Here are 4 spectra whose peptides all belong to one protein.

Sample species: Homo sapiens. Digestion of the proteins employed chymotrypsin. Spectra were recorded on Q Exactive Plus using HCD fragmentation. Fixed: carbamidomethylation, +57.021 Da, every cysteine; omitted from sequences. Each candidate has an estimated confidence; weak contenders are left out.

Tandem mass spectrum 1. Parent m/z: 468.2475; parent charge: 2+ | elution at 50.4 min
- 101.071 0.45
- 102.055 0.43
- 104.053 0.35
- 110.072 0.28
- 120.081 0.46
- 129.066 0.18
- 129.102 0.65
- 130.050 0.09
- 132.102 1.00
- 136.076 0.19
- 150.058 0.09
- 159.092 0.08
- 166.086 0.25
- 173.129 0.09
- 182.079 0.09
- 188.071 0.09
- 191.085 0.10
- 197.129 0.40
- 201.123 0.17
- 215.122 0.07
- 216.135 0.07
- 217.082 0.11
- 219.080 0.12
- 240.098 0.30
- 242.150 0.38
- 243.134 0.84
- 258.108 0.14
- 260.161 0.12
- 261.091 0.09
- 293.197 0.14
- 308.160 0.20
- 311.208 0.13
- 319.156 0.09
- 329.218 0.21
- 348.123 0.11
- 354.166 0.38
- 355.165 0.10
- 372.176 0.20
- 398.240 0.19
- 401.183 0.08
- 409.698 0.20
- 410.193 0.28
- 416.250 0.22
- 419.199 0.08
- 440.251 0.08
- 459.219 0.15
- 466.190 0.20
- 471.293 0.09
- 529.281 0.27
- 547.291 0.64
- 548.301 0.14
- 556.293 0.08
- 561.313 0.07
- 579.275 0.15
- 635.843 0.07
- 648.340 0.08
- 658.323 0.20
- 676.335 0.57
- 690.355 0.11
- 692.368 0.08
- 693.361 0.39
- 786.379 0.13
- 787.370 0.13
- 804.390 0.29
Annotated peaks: 132.10 = y1 | 243.13 = y2-17 | 547.29 = b5 | 676.34 = b6 | 101.07 = imm Q | 102.06 = imm E | 242.15 = y2-18 | 104.05 = imm M | 804.39 = b7 | 529.28 = b5-18 | 416.25 = b4 | 329.22 = b3 | 658.32 = b6-18 | 372.18 = y3-17 | 398.24 = b4-18 | 787.37 = b7-17 | 786.38 = b7-18 | 311.21 = b3-18 | 260.16 = y2 | 348.12 = internal SME | 648.34 = a6 | 419.20 = internal SISM | 216.14 = b2
Suggested sequence: KSISMEQL
Est. probability: 99%

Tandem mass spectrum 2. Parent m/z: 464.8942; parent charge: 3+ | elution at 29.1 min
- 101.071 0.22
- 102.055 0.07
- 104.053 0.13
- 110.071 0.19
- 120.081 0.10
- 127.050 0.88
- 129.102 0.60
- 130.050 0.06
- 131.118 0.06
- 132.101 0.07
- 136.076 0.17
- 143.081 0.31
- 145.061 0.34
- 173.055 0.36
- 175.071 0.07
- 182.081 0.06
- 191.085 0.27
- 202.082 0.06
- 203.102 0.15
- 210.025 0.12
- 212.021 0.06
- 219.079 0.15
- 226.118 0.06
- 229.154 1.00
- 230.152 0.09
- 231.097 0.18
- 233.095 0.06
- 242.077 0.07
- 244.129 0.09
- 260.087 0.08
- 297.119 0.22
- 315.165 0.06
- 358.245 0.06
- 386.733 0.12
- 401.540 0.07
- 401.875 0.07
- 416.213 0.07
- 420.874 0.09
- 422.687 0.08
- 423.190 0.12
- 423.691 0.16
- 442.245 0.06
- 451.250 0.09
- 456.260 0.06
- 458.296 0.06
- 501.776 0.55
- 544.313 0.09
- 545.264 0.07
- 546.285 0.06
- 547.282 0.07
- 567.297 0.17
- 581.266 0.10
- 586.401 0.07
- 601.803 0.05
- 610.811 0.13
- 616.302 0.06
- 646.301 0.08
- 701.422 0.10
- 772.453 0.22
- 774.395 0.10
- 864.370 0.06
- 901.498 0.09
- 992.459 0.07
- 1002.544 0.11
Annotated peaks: 229.15 = y2 | 501.78 = y9^2 | 173.06 = b2 | 145.06 = a2 | 772.45 = y7 | 567.30 = y10^2 | 610.81 = y11^2 | 104.05 = imm M | 386.73 = y7^2 | 1002.54 = y9 | 701.42 = y6 | 451.25 = y8^2 | 901.50 = y8 | 260.09 = b3 | 102.06 = imm E | 416.21 = internal ADKT | 132.10 = y1 | 242.08 = b3-18 | 458.30 = y4 | 315.17 = internal ADK | 442.25 = y8-18^2 | 358.25 = internal KTK | 601.80 = y11-18^2
Suggested sequence: GDSMTEADKTKPL
Est. probability: 99%

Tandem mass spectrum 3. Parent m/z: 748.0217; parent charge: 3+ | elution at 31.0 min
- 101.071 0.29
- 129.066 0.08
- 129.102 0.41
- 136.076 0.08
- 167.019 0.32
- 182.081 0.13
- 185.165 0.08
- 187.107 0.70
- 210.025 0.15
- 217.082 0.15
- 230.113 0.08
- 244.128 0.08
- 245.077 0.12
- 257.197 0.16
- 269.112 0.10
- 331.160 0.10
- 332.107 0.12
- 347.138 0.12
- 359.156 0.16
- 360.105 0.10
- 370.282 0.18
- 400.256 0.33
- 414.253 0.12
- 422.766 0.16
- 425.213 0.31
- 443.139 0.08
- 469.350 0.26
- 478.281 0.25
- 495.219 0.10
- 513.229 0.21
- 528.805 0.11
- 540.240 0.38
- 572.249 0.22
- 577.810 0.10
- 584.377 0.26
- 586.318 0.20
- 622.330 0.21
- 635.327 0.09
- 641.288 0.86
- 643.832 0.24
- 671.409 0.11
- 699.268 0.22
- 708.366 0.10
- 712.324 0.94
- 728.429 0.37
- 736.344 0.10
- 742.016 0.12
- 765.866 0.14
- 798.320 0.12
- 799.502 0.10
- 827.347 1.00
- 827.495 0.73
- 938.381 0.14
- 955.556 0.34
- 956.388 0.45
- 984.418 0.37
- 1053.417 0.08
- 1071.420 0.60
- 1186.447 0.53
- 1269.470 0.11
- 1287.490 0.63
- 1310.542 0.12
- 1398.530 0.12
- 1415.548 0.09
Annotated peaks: 827.35 = y7 | 712.32 = y6 | 641.29 = y5 | 827.50 = b8 | 1287.49 = y11 | 1071.42 = y9 | 1186.45 = y10 | 956.39 = y8 | 129.10 = b2^2 | 540.24 = y4 | 728.43 = b7 | 984.42 = y18-18^2 | 955.56 = b9 | 425.21 = y3 | 101.07 = imm Q | 469.35 = b4 | 584.38 = b5 | 478.28 = b9^2 | 643.83 = b12^2 | 586.32 = b11^2 | 370.28 = b3 | 359.16 = internal VDSG | 257.20 = b2 | 217.08 = internal TD | 938.38 = y8-18 | 765.87 = b14^2 | 182.08 = y1 | 414.25 = b8^2 | 332.11 = internal TDD | 245.08 = internal DE | 742.02 = prec-18^3 | 1398.53 = y12-17 | 528.81 = b10^2 | 671.41 = b6 | 577.81 = b11-17^2 | 269.11 = y2 | 799.50 = a8 | 360.11 = internal DDE | 1415.55 = y12 | 136.08 = imm Y | 1053.42 = y9-18 | 230.11 = internal QT | 244.13 = internal SGV
Suggested sequence: KKIVDSGVQTDDEDATDRSY
Est. probability: 99%

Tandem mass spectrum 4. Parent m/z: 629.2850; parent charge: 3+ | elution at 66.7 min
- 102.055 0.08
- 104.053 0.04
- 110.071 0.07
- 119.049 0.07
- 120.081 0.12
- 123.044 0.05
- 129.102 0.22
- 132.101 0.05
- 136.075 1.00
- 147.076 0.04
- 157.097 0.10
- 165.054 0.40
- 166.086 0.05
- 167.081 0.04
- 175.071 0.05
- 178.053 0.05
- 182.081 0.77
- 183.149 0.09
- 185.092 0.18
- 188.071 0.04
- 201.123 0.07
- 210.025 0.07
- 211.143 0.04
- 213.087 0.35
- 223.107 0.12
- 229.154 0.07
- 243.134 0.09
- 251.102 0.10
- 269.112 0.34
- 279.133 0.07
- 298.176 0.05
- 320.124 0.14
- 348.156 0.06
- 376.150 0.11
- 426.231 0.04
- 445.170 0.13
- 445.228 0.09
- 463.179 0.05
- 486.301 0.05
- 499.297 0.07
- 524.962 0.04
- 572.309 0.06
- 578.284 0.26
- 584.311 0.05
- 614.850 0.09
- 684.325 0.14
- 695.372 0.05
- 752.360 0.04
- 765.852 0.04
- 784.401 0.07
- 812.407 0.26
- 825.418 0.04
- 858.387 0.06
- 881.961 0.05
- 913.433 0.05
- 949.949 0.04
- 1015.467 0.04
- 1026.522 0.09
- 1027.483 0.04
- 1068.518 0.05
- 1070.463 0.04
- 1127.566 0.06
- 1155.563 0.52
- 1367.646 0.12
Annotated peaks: 136.08 = imm Y | 182.08 = y1 | 1155.56 = b10 | 213.09 = internal PD | 269.11 = y2 | 578.28 = b10^2 | 185.09 = b2 | 684.33 = b12^2 | 1367.65 = b12 | 376.15 = internal PDY | 157.10 = a2 | 251.10 = y2-18 | 1026.52 = b9 | 183.15 = internal PI-28 | 243.13 = internal LE | 102.06 = imm E | 1127.57 = a10 | 463.18 = internal PDYS | 913.43 = b8 | 175.07 = internal SS | 298.18 = b3 | 147.08 = internal SS-28 | 426.23 = b4 | 211.14 = internal PI | 765.85 = b13^2 | 167.08 = b2-18
Suggested sequence: SPIQESRDLEPDYSSY
Est. probability: 99%

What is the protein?
Protein piccolo (PCLO, Q9Y6V0).